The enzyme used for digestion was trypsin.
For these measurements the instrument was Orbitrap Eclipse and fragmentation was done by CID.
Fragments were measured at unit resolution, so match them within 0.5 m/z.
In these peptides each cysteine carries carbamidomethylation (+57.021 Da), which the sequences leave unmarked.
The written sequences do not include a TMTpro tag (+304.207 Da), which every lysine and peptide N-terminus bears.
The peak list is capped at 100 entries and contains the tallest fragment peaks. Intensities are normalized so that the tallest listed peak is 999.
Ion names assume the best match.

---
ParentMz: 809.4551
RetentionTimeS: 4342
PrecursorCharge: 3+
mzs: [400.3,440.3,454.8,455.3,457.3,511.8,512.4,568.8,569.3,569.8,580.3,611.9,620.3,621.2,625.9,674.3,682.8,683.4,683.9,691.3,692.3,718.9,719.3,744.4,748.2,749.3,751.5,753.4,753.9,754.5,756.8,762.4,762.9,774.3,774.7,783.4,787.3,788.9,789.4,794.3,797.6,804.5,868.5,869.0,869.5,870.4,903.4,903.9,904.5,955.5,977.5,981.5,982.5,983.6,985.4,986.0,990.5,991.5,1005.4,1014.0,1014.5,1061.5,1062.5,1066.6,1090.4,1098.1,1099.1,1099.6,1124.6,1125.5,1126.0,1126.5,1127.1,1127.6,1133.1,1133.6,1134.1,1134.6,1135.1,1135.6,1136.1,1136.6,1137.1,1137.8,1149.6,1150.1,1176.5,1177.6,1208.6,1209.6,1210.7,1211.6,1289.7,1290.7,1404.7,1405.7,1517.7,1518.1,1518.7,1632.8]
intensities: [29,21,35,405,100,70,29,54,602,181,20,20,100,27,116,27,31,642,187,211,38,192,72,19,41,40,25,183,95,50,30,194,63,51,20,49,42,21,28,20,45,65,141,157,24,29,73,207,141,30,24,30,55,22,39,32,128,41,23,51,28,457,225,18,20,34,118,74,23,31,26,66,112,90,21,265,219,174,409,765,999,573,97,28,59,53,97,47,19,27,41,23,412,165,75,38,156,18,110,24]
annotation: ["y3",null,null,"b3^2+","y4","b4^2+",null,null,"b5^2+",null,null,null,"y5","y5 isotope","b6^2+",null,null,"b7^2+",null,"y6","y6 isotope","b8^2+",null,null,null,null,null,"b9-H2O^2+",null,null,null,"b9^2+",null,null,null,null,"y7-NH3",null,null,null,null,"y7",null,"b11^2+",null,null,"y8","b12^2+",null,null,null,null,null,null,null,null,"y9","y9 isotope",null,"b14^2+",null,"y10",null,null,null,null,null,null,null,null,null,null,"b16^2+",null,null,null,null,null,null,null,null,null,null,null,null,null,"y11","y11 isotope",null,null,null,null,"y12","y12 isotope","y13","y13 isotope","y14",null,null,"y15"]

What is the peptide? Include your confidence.
1) GKDIDLDASVIAYGPQR	0.99

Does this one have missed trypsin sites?
1, namely after K2.

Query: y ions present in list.
y3, y4, y5, y6, y7, y8, y9, y10, y11, y12, y13, y14 and y15.